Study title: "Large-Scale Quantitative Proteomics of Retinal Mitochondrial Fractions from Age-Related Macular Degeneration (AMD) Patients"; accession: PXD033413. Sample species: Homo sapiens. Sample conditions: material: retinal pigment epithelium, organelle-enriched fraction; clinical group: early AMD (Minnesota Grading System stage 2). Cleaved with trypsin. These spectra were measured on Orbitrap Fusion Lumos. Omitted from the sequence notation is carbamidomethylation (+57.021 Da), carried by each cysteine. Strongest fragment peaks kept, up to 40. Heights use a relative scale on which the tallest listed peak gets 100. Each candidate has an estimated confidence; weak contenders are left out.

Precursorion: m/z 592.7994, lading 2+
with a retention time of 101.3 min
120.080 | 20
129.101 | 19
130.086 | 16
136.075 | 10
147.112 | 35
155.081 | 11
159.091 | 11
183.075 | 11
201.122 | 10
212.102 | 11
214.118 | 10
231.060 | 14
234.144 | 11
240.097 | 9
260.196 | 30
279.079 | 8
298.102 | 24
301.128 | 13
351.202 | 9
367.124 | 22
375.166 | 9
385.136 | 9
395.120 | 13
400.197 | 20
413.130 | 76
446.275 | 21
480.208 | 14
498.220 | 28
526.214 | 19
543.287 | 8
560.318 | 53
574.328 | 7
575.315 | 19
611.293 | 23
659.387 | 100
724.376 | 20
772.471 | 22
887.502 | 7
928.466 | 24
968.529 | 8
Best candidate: [Glu->pyro-Glu]-EADDIVNWLK
Chance of being right: 75%
Next best: none in contention
Observed mass: 1183.584 Da
Marked peaks: 129.101 (y1-H2O); 130.086 (y1-NH3); 147.112 (y1); 155.081 (a2); 159.091 (imm(W)); 183.075 (b2); 214.118 (int(VN)); 231.060 (int(DD)); 260.196 (y2); 298.102 (b3); 301.128 (int(NW)); 385.136 (a4); 395.120 (b4-H2O); 400.197 (int(VNW)); 413.130 (b4); 446.275 (y3); 498.220 (a5); 526.214 (b5); 543.287 (y4-NH3); 560.318 (y4); 659.387 (y5); 772.471 (y6); 887.502 (y7)